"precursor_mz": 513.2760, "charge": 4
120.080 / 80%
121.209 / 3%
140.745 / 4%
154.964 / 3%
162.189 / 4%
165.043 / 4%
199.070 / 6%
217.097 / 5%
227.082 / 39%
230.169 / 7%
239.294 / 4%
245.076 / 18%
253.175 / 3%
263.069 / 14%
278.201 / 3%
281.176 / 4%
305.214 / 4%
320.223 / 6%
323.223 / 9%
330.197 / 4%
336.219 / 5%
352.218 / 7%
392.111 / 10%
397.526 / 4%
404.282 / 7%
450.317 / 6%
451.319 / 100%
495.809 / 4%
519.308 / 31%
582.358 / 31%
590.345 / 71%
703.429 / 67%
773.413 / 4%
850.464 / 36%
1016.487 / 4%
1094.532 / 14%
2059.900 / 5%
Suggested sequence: (tmtpro)-VDALM(ox)DEINFMK(tmtpro) - almost certain
Calculated mass: 2049.0772 Da
Residues whose order the peaks leave open: D6-E7, I8-F10
Labelled peaks: 120.080 immonium F, 245.076 int(DE), 263.069 int(M(ox)D), 305.214 cleaved tag, 392.111 int(M(ox)DE), 404.282 b1, 451.319 y1, 519.308 b2, 582.358 y2, 590.345 b3, 703.429 b4, 850.464 b5, 1094.532 b7

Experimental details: The origin of the sample is Rattus norvegicus. Recorded for this sample: material: primary neurons. Cleaved with trypsin. The measurements were made on Orbitrap Exploris 480. These are deconvoluted peaks, so an ion of higher charge, the precursor included, can appear at its 1+ m/z.